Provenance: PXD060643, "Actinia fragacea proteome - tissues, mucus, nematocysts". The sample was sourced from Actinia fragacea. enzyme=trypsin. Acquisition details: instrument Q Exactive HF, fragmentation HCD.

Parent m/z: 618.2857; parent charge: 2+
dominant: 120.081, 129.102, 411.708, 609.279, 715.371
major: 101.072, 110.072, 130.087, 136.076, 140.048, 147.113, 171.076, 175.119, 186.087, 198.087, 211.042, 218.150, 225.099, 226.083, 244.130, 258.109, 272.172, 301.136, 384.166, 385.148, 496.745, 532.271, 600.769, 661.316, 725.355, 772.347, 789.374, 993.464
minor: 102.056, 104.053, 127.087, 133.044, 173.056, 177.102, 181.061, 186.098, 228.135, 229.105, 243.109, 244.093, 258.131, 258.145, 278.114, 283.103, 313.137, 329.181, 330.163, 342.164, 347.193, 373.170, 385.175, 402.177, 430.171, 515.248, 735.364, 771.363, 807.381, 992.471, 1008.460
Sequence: QNGFQEGQEAK [0.99]
PTMs: none
Precursor error: -0.8 ppm
From protein: Ribosomal protein L37 (LOC116297128, A0A6P8I926)
Residues: 75-85
Precursor neutral mass: 1234.557 Da
Matched peaks:
* 147.113 = y1
* 218.150 = y2
* 347.193 = y3
* 532.271 = y5
* 661.316 = y6
* 789.374 = y7
* 993.464 = y9
* 243.109 = b2
* 129.102 = y1-H2O
* 130.087 = y1-NH3
* 329.181 = y3-H2O
* 330.163 = y3-NH3
* 515.248 = y5-NH3
* 771.363 = y7-H2O
* 772.347 = y7-NH3
* 225.099 = b2-H2O
* 226.083 = b2-NH3
* 283.103 = b3-NH3
* 430.171 = b4-NH3
* 101.072 = a1
* 609.279 = precursor-H2O++
* 186.087 = internal GQ
* 258.109 = internal QE
* 102.056 = E immonium
* 120.081 = F immonium